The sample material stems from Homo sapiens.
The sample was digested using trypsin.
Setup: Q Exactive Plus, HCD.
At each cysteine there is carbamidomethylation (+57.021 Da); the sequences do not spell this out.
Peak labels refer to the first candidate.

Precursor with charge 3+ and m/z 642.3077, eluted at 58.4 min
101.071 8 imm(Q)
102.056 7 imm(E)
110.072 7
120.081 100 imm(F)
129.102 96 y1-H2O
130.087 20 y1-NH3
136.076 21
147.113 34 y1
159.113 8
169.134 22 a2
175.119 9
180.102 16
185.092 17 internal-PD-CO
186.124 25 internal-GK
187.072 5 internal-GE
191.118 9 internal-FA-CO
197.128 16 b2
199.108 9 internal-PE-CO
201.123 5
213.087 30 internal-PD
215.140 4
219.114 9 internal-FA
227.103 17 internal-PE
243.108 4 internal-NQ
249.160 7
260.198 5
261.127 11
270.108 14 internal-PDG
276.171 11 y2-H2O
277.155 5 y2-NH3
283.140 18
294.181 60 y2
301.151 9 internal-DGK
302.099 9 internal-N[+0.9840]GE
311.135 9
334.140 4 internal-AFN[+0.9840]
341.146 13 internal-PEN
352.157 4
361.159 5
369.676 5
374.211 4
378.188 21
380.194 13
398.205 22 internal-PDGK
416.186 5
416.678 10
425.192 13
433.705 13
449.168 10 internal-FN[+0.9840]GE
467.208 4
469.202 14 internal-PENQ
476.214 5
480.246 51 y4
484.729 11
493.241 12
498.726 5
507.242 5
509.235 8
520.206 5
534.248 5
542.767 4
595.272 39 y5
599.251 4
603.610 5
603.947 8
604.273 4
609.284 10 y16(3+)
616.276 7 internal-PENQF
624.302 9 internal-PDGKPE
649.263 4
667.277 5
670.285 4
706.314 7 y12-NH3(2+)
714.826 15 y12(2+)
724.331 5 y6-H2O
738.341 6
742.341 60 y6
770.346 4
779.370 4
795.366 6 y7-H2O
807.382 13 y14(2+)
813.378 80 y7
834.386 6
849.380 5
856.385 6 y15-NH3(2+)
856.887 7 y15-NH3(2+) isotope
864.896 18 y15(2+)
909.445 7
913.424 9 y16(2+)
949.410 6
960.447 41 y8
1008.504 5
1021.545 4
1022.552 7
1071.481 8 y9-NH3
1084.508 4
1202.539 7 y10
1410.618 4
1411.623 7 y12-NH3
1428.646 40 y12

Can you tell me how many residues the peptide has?
Length: 17 residues.

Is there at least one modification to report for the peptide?
Yes. Modification list: deamidation on N13.

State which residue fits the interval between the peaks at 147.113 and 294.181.
The interval measures 147.068 and matches phenylalanine (F), residue mass 147.068.

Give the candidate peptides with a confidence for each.
VPDGKPENQFAFN[+0.9840]GEFK (99%)